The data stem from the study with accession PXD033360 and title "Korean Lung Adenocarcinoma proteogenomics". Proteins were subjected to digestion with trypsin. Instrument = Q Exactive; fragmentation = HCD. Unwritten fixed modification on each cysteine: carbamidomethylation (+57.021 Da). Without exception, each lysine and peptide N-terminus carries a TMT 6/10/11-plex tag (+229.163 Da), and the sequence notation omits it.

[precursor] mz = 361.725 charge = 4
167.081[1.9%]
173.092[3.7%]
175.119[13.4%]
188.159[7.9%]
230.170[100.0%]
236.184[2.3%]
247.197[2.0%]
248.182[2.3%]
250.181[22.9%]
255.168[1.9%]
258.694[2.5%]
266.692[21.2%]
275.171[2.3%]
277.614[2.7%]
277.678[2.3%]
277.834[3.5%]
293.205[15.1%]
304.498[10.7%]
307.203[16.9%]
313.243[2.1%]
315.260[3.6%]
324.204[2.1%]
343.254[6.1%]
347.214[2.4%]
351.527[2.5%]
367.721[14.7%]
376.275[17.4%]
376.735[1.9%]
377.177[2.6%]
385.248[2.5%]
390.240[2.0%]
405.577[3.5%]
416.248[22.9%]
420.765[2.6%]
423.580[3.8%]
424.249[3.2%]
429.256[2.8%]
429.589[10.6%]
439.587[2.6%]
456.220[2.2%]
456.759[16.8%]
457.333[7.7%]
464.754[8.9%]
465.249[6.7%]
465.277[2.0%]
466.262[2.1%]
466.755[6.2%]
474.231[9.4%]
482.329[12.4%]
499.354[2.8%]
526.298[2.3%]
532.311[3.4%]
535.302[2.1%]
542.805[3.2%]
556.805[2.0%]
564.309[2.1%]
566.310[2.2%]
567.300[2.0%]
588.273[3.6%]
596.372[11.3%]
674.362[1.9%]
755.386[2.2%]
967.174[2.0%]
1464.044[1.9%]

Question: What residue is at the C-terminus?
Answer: K (lysine).

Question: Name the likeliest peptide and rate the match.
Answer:
1) LRNPSDRK - 99%

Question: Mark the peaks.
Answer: 230.170 intact tag | 250.181 b2^2 | 266.692 y2^2 | 277.834 y5^3 | 307.203 b3^2 | 315.260 a1 | 324.204 y3^2 | 343.254 b1 | 347.214 b4-NH3^2 | 367.721 y4^2 | 376.275 y1 | 390.240 b5-H2O^2 | 416.248 y5^2 | 456.220 int. PSDR | 456.759 b6^2 | 464.754 y6-NH3^2 | 482.329 b2-NH3 | 499.354 b2 | 526.298 b7-NH3^2 | 542.805 y7-NH3^2 | 596.372 b3-NH3

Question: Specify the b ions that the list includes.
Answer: b1, b2, b3 and b6.

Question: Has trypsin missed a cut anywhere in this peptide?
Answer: Cleavage was missed after R2 and R7, for a total of 2.

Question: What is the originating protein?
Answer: Vesicle-associated membrane protein-associated protein A (VAPA, Q9P0L0), residues 39 to 46.